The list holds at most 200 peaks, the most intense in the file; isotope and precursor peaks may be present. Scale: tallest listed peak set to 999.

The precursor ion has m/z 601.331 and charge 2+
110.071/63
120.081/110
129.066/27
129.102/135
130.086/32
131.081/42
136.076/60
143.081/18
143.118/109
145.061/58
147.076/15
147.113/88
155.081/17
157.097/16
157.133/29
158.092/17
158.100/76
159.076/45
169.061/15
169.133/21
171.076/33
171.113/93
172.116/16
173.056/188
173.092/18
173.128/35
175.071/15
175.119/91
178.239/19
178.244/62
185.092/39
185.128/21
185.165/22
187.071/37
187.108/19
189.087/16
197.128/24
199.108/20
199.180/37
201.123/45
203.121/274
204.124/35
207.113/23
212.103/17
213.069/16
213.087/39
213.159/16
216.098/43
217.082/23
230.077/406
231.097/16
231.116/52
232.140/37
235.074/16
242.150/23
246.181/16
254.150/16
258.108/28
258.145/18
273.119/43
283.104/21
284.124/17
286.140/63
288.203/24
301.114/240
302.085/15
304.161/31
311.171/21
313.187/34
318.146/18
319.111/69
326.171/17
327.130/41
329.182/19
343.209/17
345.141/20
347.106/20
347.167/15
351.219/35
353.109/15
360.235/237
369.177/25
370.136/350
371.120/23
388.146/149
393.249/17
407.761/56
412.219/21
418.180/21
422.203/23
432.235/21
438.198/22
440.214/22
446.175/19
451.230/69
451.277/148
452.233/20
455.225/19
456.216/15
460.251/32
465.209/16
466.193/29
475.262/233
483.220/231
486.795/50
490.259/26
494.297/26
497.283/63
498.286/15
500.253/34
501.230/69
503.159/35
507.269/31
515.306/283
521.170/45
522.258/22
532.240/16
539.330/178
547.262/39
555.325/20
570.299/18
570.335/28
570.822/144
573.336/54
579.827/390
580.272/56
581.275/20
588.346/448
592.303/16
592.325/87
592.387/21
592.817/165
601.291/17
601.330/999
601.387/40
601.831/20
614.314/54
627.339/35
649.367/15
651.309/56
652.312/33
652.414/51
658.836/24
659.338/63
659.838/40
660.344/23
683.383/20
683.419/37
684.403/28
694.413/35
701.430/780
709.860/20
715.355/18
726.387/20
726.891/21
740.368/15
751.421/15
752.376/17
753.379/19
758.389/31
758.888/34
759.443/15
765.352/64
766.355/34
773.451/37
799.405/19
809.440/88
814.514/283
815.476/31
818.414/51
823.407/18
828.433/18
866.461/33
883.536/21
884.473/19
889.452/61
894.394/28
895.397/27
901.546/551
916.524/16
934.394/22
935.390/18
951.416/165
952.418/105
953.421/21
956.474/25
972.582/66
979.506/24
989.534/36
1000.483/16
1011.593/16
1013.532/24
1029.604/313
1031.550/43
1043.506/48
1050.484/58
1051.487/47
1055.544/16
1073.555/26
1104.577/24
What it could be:
* [+43.0058]-EGASILLDGRK: high, 90%
Modified residues: carbamylation on the N-terminus; Theoretical neutral mass: 1200.6463 Da; Intensity explained: 56%; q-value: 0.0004; Protein: Methylmalonate-semialdehyde/malonate-semialdehyde dehydrogenase [acylating], mitochondrial (ALDH6A1, Q02252); Protein positions: 377-387; Neutral mass: 1200.647 Da
Ions assigned: 147.113: y1 +K | 360.235: y3 +GR | 475.262: y4 +D | 588.346: y5 +L | 701.430: y6 +L | 351.219: y6++ | 814.514: y7 +I | 407.761: y7++ | 901.546: y8 +S | 451.277: y8++ | 972.582: y9 +A | 486.795: y9++ | 1029.604: y10 +G | 515.306: y10++ | 173.056: b1 +[+43.0058]-E | 230.077: b2 +G | 301.114: b3 +A | 388.146: b4 +S | 501.230: b5 +I | 614.314: b6 +L | 1055.544: b10 | 129.102: y1-H2O | 130.086: y1-NH3 | 343.209: y3-NH3 | 570.335: y5-H2O | 683.419: y6-H2O | 684.403: y6-NH3 | 883.536: y8-H2O | 1011.593: y10-H2O | 283.104: b3-H2O | 370.136: b4-H2O | 483.220: b5-H2O | 145.061: a1 | 273.119: a3 | 592.325: p-H2O++ | 592.817: p-NH3++ | 601.330: p++ | 129.066: internal GA | 131.081: internal AS-CO | 159.076: internal AS | 173.128: internal SI-CO | 201.123: internal SI | 216.098: internal GAS | 286.140: internal LDG | 329.182: internal GASI | 601.831: p++ 13C

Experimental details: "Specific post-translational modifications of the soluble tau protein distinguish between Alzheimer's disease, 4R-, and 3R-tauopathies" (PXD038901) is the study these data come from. The material is from Homo sapiens. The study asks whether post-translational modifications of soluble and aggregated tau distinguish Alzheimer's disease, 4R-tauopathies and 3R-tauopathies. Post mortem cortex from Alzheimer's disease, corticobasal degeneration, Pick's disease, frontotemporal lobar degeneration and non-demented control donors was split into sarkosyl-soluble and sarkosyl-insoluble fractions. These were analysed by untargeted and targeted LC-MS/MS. Sarkosyl fractionation of cortex; soluble tau immunoprecipitated (HJ8.7), insoluble pellet urea-solubilised; trypsin digestion; nanoLC C18, Orbitrap Fusion Lumos, DDA HCD for PTMs and SureQuant PRM with AQUA peptides for isoforms. The sample: material: post mortem brain cortex. The peptides result from digestion with trypsin. How were the spectra acquired? On Orbitrap Fusion Lumos, using HCD.